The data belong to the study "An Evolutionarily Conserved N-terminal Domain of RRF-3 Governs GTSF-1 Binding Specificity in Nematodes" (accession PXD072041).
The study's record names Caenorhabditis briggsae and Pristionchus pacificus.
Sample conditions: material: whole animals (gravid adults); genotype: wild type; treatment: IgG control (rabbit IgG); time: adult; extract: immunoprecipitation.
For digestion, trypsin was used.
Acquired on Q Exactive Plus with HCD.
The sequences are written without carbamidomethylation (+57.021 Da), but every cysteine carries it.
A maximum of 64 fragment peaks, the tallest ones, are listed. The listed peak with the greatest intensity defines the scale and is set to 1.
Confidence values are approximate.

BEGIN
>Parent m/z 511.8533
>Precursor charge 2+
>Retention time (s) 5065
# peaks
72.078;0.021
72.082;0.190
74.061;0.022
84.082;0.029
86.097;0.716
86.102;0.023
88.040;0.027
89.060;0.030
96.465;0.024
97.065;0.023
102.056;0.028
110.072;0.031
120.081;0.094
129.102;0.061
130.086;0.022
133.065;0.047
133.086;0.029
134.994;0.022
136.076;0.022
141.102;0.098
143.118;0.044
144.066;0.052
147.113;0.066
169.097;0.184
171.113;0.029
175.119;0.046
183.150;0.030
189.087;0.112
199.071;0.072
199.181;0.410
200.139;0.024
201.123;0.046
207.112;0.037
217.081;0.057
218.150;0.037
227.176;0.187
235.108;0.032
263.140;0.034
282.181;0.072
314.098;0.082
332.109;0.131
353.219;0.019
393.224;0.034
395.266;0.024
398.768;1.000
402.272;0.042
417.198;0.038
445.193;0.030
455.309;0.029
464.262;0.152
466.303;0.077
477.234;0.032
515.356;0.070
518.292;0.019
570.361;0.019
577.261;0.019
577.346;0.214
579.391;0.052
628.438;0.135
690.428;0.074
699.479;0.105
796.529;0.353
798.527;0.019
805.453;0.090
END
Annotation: y1 +K = 147.11; y2 +A = 218.15; y4 +AI = 402.27; y5 +I = 515.36; y6 +I = 628.44; y7 +A = 699.48; y8 +P = 796.53; y8++ = 398.77; y9++ +L = 455.31; b2 +IL = 227.18; b4 +PA = 395.27; y1-H2O = 129.10; y1-NH3 = 130.09; y2-H2O = 200.14; y2-NH3 = 201.12; a2 = 199.18; PA-CO internal = 141.10; PA internal = 169.10; LPA internal = 282.18; PAIIA internal = 466.30; imm. K-NH3 = 84.08; imm. L/I = 86.10
Likeliest peptide: ILPAIIAIAK
Conf.: 99%
Modified residues: none
Molecular formula: C50H91N11O11
Monoisotopic mass: 1021.6900 Da
Precursor error: +2.0 ppm
Intensity explained: 63%
Backbone bonds with an ion: 8 of 9
Organism: Pristionchus pacificus
Residues whose order the peaks leave open: A7-I8